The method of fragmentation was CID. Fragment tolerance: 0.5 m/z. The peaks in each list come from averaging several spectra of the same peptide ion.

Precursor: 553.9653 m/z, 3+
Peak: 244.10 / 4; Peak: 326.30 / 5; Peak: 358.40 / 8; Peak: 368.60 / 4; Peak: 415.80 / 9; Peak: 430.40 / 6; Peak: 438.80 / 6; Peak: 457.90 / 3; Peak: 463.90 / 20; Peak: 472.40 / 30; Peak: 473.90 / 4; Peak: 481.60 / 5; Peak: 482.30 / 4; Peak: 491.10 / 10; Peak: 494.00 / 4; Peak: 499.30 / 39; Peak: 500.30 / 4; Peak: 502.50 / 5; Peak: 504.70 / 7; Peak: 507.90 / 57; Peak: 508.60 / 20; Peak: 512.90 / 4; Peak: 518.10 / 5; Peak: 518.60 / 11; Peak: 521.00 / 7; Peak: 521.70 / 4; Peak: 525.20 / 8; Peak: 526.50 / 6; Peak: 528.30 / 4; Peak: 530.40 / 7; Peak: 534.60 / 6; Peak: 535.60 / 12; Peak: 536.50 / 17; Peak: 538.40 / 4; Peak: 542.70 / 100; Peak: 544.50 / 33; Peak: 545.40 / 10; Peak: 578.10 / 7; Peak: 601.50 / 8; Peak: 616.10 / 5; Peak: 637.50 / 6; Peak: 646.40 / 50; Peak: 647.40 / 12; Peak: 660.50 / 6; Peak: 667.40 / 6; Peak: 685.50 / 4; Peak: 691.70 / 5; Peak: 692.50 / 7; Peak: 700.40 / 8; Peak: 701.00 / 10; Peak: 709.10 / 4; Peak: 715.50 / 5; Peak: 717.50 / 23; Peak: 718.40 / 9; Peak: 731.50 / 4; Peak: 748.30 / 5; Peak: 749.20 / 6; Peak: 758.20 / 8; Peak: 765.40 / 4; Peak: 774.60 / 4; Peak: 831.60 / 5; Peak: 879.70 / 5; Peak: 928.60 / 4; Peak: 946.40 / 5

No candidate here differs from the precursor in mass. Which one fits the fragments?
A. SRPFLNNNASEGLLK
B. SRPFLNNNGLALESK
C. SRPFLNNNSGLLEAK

A, sequence SRPFLNNNASEGLLK. Matched b and y fragment ions: 16 for A, 12 for B and 12 for C.

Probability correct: 99%
Annotation: y4 430.40, y6 646.40, y7 717.50, y8 831.60, y10(2+) 530.40, y12(2+) 660.50, y13(2+) 709.10, y14(3+) 525.20, b2 244.10, b5 601.50, b6 715.50, b8(2+) 472.40, b9(2+) 507.90, b13(2+) 701.00, b10-18(2+) or b10-17(2+) 542.70, y6 13C 647.40, y7 13C 718.40